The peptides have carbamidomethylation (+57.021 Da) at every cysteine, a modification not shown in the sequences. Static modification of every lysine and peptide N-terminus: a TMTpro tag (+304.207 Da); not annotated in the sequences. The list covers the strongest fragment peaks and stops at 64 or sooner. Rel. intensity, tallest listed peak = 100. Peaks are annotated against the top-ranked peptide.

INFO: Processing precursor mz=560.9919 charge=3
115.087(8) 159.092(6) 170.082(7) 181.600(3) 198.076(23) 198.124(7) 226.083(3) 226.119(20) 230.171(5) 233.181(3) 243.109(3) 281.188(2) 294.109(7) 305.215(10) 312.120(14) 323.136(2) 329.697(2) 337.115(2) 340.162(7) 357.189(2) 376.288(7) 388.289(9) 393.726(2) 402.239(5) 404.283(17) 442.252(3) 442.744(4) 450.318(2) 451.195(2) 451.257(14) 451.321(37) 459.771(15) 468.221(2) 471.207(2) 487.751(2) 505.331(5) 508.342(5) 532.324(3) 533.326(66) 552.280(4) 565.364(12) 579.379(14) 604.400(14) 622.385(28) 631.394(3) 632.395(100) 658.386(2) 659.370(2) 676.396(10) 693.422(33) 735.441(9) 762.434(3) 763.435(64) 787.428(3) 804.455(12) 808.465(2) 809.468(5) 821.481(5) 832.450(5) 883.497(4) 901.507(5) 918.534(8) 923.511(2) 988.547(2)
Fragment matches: 451.321 = y1, 579.379 = y2, 693.422 = y3, 821.481 = y4, 918.534 = y5, 459.771 = y5²⁺, 404.283 = b1, 533.326 = b2, 632.395 = b3, 763.435 = b4, 988.547 = b6, 676.396 = y3-NH3, 804.455 = y4-NH3, 901.507 = y5-NH3, 451.257 = y5-NH3²⁺, 376.288 = a1, 505.331 = a2, 604.400 = a3, 735.441 = a4, 198.124 = int PQ-CO, 226.119 = int PQ, 243.109 = int QN, 340.162 = int PQN, 468.221 = int PQNQ, 305.215 = whole tag
Peptide matches: {"VEVMPQNQK": "firm, 99%"}
Elemental formula: C61[13C]14H127N15[15N]4O21S
Precursor mass error: +0.8 ppm
Bonds covered: 8 of 8
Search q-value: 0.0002
Protein match: ATP synthase peripheral stalk subunit d, mitochondrial (Atp5pd, Q9DCX2)
Neutral mass: 1679.954 Da

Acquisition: Derived from Mus musculus. Conditions of this sample: multiplex: pooled TMTpro-16plex channels of mixed experimental conditions. Enzyme: trypsin. Setup: Orbitrap Eclipse, HCD.